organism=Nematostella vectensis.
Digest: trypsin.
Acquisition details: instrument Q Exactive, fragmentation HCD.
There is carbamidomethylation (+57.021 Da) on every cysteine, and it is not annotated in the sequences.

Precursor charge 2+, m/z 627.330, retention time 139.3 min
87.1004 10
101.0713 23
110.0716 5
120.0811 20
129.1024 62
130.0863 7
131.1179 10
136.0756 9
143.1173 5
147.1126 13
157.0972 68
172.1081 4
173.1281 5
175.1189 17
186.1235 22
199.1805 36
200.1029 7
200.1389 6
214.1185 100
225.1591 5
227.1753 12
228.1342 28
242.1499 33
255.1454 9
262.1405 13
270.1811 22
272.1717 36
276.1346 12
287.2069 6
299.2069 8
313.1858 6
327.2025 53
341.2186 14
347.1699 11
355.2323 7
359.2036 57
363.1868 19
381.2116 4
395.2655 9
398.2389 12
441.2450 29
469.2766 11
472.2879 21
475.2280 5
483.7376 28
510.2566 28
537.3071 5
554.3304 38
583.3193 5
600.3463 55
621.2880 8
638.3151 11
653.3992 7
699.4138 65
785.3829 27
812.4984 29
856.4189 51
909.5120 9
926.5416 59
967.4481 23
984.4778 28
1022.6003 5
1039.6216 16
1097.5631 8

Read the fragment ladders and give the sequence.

The precursor's neutral mass is 1252.645 Da, given m/z 627.330 and charge 2+.

y ladder (C-terminus first), start = water + proton (19.018):
y1 147.1126: +128.0948 = K
y2 262.1405: +115.0279 = D
y3 363.1868: +101.0463 = T
y4 510.2566: +147.0698 = F
y5 638.3151: +128.0585 = Q
y6 785.3829: +147.0678 = F
y7 856.4189: +71.0360 = A
y8 984.4778: +128.0589 = Q
y9 1097.5631: +113.0853 = L/I
Last y -> MH+ (whole peptide): 156.09 = perhaps R, or G + V (order unknown)

The b-ion series, read from the N-terminus, with a start of 1.007 (one proton):
b? 157.0972: +156.0899 = perhaps R, or G + V (order unknown)
b? 270.1811: +113.0839 = L/I
b? 398.2389: +128.0578 = Q
b? 469.2766: +71.0377 = A

Partial sequence: <gap 156.0899>LQAFQFTDK. L = Leu or Ile.

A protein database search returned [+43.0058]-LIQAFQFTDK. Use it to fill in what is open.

- [+43.0058]-L: calculated 156.090, observed 156.0899
The peptide's calculated mass is 1252.645 Da.

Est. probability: 0.90
Interpreted peaks:
m/z 147.11: y1
m/z 262.14: y2
m/z 363.19: y3
m/z 510.26: y4
m/z 638.32: y5
m/z 785.38: y6
m/z 856.42: y7
m/z 984.48: y8
m/z 1097.56: y9
m/z 157.10: b1
m/z 270.18: b2
m/z 398.24: b3
m/z 469.28: b4
m/z 130.09: y1-NH3
m/z 621.29: y5-NH3
m/z 967.45: y8-NH3
m/z 483.74: y8-H2O 2+
m/z 381.21: b3-NH3
m/z 129.10: a1
m/z 313.19: IQA internal
m/z 347.17: QAF internal
m/z 475.23: QAFQ internal
m/z 101.07: immonium Q
m/z 120.08: immonium F